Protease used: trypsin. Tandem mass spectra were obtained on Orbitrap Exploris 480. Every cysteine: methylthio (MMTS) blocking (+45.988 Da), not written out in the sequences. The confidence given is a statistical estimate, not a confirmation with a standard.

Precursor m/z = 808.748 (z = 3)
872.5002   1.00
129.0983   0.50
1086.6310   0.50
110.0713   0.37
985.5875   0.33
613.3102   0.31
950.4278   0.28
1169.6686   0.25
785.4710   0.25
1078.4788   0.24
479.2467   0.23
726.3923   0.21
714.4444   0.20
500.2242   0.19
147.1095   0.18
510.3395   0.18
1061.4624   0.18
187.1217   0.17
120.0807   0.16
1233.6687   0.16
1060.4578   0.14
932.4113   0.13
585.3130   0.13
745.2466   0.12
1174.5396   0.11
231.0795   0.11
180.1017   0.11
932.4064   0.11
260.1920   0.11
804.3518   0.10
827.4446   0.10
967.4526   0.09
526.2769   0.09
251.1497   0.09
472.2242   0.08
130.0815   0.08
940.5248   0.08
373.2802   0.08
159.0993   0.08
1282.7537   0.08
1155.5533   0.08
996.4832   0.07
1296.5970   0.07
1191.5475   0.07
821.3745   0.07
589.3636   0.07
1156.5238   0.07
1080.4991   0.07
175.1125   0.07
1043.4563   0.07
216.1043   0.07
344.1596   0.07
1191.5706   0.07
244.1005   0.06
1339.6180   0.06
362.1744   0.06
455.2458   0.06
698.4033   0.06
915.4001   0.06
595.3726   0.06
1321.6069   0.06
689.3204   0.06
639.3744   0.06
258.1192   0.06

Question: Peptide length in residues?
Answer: It contains 21 residues.

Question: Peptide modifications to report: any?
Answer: Yes. Modification entry: oxidation on M5 and oxidation on M11.

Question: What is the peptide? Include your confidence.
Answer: QKTTM[Oxidation]TNEQLM[Oxidation]TISAGFHLLK
Confidence: 0.99

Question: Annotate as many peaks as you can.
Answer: {"110.0713": "H immonium", "120.0807": "b2-H2O^2", "251.1497": "internal-HL", "260.1920": "y2", "362.1744": "internal-LM[Oxidation]T", "373.2802": "y3", "510.3395": "y4", "689.3204": "b6-H2O", "785.4710": "y7", "804.3518": "b7-NH3", "821.3745": "b7", "872.5002": "y8", "932.4113": "b8-H2O", "950.4278": "b8", "985.5875": "y9", "1060.4578": "b9-H2O", "1061.4624": "b9-NH3", "1078.4788": "b9", "1086.6310": "y10", "1169.6686": "y11-CH4SO", "1174.5396": "b10-NH3", "1191.5706": "b10", "1233.6687": "y11", "1282.7537": "y12-CH4SO"}